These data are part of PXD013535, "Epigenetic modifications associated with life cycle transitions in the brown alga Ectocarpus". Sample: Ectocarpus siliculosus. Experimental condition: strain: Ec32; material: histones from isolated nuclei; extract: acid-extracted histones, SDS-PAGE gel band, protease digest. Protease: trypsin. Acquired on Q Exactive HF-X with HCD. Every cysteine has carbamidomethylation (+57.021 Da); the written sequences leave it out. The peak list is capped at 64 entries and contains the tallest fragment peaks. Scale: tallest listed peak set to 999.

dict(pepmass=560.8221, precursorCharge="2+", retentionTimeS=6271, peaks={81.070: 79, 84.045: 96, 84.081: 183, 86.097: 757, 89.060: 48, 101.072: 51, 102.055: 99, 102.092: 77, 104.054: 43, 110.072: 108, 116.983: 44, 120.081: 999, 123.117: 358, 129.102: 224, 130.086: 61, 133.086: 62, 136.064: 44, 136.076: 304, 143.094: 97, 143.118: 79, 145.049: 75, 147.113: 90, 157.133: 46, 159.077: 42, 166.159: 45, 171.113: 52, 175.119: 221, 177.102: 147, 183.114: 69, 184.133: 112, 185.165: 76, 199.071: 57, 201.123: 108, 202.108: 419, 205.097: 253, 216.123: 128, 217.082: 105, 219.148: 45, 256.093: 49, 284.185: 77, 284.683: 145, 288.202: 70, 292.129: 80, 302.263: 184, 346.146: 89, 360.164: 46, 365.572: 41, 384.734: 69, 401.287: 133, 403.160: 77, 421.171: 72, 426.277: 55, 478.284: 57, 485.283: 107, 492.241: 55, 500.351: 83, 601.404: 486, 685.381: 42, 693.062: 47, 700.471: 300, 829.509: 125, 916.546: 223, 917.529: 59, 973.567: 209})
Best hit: FGSEVTVLIR
ID confidence: 99%
Mods: none; Formula: C51H85N13O15; Calculated monoisotopic mass: 1119.6288 Da; Backbone bonds with an ion: 9 of 9; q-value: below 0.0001; Species: Ectocarpus siliculosus; Measured neutral mass: 1119.630 Da
Peak labels:
84.045 → imm E-H2O
86.097 → imm L/I
102.055 → imm E
120.081 → imm F
175.119 → y1+
177.102 → a2+
183.114 → int. VT-H2O
199.071 → int. SE-H2O
201.123 → int. VT
205.097 → b2+
217.082 → int. SE
288.202 → y2+
292.129 → b3+
401.287 → y3+
403.160 → b4-H2O+
421.171 → b4+
478.284 → y9-H2O++
500.351 → y4+
601.404 → y5+
700.471 → y6+
829.509 → y7+
916.546 → y8+
973.567 → y9+